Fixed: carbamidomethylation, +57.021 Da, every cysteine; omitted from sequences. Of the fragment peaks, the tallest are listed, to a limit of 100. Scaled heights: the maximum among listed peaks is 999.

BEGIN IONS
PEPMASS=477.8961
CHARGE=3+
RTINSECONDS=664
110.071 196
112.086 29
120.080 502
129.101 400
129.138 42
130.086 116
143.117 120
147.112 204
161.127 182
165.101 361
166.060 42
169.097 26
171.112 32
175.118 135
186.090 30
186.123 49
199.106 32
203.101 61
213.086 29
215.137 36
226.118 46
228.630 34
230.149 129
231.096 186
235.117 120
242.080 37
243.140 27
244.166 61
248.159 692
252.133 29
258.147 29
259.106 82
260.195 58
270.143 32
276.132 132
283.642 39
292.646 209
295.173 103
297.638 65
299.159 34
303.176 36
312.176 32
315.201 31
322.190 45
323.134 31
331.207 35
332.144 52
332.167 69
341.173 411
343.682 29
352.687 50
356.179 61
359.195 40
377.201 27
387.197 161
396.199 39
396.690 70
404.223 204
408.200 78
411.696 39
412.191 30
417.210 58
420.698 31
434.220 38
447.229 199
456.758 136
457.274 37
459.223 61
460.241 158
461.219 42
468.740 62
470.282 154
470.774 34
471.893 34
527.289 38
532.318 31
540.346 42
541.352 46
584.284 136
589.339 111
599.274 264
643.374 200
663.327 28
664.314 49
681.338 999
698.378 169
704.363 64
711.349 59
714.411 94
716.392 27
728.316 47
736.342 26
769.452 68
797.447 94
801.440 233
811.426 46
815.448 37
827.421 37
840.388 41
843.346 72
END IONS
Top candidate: RETPDEN[Deamidated]GKTQR [fairly high]
Molecular formula: C56H94N20O24
Precursor error: -5.9 ppm
Matched intensity: 15%
Backbone bonds with an ion: 8 of 11
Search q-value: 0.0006
Protein match: Lysine-specific demethylase 9 (RSBN1, Q5VWQ0)
Measured neutral mass: 1430.666 Da
What each peak is: immonium R-NH3 (112.086), y1+ (175.118), y4-NH3++ (258.147), y5++ (295.173), y2+ (303.176), y6-H2O++ (343.682), y6++ (352.687), b3+ (387.197), y3+ (404.223), y7-H2O++ (408.200), y7++ (417.210), prec-H2O+++ (471.893), y4+ (532.318), y5+ (589.339), b5+ (599.274), y6+ (704.363), b6+ (728.316), b7+ (843.346)

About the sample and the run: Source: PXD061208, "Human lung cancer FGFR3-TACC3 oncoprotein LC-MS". Material from Homo sapiens was analysed. The proteins were cleaved with trypsin. Instrument = Orbitrap Exploris 480; fragmentation = HCD.